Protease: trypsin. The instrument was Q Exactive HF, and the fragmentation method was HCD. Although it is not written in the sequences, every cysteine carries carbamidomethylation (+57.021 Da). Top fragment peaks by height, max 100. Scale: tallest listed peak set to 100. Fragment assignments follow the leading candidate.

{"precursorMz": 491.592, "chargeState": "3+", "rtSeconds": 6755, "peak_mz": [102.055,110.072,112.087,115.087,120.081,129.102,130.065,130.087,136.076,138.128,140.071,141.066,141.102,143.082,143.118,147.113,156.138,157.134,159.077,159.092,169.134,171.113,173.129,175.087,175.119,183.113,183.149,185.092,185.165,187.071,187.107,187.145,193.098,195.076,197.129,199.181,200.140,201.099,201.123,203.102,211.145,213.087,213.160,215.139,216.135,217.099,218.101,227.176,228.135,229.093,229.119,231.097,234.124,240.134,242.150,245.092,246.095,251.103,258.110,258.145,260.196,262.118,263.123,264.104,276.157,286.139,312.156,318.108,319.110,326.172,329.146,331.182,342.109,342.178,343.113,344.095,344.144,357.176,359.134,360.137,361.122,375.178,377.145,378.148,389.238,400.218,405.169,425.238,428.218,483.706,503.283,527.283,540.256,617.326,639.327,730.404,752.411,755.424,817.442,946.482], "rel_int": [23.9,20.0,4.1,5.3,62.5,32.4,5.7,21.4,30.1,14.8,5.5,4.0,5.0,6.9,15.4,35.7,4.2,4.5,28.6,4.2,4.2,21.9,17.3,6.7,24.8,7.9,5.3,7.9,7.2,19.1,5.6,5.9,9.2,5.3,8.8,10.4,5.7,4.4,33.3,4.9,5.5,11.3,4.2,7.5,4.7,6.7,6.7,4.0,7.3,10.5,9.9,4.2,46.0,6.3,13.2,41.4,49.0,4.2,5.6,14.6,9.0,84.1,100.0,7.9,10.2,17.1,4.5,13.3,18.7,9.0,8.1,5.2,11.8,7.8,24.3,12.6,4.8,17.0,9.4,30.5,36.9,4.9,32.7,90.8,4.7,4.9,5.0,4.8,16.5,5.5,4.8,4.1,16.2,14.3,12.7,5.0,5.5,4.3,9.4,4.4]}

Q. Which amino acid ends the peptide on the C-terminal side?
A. K = lysine.

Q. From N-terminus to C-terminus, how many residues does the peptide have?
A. 14 amino acid residues.

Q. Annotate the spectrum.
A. y1 +K 147.113 | y2 +E 276.157 | y3 +I 389.238 | y4 +N 503.283 | y5 +N 617.326 | y6 +L 730.404 | y7 +S 817.442 | y8 +E 946.482 | b2 +DA 187.071 | b3 +V 286.139 | b4 +A 357.176 | b5 +A 428.218 | b6 +V 527.283 | y1-H2O 129.102 | y1-NH3 130.087 | y7-H2O++ 400.218 | a2 159.077 | a3 258.145 | imm. E 102.055

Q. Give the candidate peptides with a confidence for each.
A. DAVAAVESLNNIEK (near certain)

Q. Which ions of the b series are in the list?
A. b2, b3, b4, b5 and b6.

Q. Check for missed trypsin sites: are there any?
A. No, none.

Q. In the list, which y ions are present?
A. y1, y2, y3, y4, y5, y6, y7 and y8.